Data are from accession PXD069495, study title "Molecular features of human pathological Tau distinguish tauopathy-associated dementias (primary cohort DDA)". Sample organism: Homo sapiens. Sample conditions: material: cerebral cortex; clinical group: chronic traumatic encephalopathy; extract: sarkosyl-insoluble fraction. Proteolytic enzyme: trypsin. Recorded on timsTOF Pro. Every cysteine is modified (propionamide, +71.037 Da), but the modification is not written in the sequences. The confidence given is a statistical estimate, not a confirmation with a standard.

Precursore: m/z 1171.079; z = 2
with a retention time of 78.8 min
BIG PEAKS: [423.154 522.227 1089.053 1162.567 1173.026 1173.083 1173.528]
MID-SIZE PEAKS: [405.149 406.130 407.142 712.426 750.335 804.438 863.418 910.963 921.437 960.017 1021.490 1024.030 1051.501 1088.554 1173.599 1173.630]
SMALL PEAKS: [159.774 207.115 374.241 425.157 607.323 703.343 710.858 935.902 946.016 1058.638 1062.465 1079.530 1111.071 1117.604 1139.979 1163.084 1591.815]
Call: LQVEHPVTECITGLDLVQEM[Oxidation] (strong, 90%)
Monoisotopic mass: 2340.1341 Da | Intensity explained: 41% | Bond coverage: 8 of 19 | Taxon: Homo sapiens | Peptide ends: one end was not made by the enzyme | Order taken from the database: L1-H5, P6-I11, T12-G13, D15-L16
Identified fragments:
mz,ion
423.15,y3 +QEM[Oxidation]
522.23,y4 +V
750.34,y6 +DL
863.42,y7 +L
1021.49,y9 +TG
607.32,b5
1591.82,b14
960.02,b17 2+ +DLV
1024.03,b18 2+ +Q
1088.55,b19 2+ +E
405.15,y3-H2O
406.13,y3-NH3
1162.57,prec-NH3 2+
1089.05,b19 2+ M+1